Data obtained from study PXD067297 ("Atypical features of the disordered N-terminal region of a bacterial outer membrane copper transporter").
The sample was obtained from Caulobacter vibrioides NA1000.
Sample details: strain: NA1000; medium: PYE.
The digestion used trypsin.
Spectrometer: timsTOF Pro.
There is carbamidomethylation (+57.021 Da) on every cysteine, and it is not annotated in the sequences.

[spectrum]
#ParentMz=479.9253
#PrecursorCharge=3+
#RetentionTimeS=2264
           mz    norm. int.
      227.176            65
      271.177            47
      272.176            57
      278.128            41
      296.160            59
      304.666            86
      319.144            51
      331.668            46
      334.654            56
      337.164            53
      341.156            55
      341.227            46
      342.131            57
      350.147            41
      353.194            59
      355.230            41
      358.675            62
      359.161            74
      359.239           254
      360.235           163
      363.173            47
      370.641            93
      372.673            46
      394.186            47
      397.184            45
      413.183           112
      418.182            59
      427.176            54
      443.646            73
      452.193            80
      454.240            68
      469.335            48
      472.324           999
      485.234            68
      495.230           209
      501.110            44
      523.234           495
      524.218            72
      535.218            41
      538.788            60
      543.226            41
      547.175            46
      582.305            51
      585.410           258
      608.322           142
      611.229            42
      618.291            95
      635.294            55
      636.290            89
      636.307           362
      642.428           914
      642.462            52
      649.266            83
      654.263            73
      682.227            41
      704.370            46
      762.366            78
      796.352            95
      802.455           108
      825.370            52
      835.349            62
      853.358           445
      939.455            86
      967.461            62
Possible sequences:
1. AGAHGELCGLLAIR	99%
Elemental formula: C61H104N20O18S
Theoretical neutral mass: 1436.7558 Da
Mass error: -1.2 ppm
Matched intensity: 63%
Backbone bonds with an ion: 8 of 13
Stretches of unproven order: A1-H4, A12-R14
Annotation:
internal-LL 227.176
y2-NH3 271.177
b4 337.164
y3-H2O 341.227
y3 359.239
b5 394.186
b9-H2O++ 418.182
b9++ 427.176
y4 472.324
a6 495.230
b6 523.234
y5 585.410
b7-H2O 618.291
b7 636.307
y6 642.428
b8 796.352
y7 802.455
a9 825.370
b9-H2O 835.349
b9 853.358